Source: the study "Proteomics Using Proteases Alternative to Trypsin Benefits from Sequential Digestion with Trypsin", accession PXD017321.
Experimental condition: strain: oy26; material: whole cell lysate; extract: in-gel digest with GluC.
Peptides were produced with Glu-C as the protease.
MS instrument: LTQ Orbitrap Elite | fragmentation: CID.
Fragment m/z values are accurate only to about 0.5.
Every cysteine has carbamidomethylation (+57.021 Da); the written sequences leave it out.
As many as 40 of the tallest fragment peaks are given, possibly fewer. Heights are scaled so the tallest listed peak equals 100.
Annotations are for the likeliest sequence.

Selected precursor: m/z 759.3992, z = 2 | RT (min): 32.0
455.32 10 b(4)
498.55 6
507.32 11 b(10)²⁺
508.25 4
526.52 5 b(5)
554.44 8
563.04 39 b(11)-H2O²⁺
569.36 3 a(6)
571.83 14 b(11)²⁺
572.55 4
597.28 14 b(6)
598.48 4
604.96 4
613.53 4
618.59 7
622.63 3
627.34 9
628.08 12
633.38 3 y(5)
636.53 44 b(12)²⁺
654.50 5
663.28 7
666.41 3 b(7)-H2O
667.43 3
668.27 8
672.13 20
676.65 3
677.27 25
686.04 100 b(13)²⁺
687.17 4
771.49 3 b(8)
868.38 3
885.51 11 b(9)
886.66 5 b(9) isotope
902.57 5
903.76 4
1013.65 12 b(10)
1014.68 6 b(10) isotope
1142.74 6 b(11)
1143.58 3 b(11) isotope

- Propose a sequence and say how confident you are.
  {"GRLKAASSNKEEVE": "very strong"}

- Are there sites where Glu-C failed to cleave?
  2, namely after E11 and E12.

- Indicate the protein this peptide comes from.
  Dihydrofolate reductase (dfr1, P36591), residues 426 to 439.

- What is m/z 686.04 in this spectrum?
  The peak at m/z 686.04 is assigned to b(13)²⁺, which represents the first 13 residues (GRLKAASSNKEEV), charge 2+.

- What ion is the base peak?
  Ion: b(13)²⁺. m/z: 686.04. Corresponds to the first 13 residues (GRLKAASSNKEEV), charge 2+.